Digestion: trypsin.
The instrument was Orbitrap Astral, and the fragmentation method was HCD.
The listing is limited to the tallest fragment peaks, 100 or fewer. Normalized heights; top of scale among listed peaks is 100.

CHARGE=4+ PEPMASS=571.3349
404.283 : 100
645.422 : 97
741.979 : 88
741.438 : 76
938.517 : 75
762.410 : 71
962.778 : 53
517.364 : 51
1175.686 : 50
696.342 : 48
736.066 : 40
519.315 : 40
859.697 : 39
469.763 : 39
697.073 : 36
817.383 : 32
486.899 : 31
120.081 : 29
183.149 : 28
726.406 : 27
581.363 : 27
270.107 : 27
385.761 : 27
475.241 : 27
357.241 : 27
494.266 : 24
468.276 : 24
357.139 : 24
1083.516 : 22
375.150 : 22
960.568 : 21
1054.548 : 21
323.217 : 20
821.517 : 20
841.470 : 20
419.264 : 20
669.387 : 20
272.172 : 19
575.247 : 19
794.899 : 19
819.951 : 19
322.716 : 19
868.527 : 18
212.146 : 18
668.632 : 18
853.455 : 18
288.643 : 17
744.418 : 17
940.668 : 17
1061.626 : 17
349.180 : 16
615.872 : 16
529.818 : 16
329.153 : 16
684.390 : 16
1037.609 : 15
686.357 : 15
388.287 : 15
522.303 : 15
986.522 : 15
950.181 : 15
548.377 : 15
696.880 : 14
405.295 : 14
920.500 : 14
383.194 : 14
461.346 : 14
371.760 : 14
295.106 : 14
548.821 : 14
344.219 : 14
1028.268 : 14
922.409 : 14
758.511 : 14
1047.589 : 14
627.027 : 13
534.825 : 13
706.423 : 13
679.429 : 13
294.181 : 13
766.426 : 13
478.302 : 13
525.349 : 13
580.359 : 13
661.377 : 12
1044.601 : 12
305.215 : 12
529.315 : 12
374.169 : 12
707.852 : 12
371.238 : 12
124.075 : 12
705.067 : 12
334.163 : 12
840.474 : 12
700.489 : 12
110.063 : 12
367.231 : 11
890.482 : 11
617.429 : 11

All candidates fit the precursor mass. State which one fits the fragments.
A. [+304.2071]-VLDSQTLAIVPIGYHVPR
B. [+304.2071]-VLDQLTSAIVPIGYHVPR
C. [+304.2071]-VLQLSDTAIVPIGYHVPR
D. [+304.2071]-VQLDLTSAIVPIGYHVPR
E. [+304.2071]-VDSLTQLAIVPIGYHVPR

C, which is [+304.2071]-VLQLSDTAIVPIGYHVPR.

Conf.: 0.99
Fragment matches:
  272.172 y2
  305.215 cleaved tag
  367.231 internal-VPIG
  371.238 y3
  375.150 internal-SDTA
  404.283 b1
  469.763 y8^2
  517.364 b2
  617.429 a3
  627.027 y17^3
  645.422 b3
  758.511 b4
  841.470 y7
  938.517 y8
  960.568 b6
  1037.609 y9
  1044.601 b7-NH3
  1061.626 b7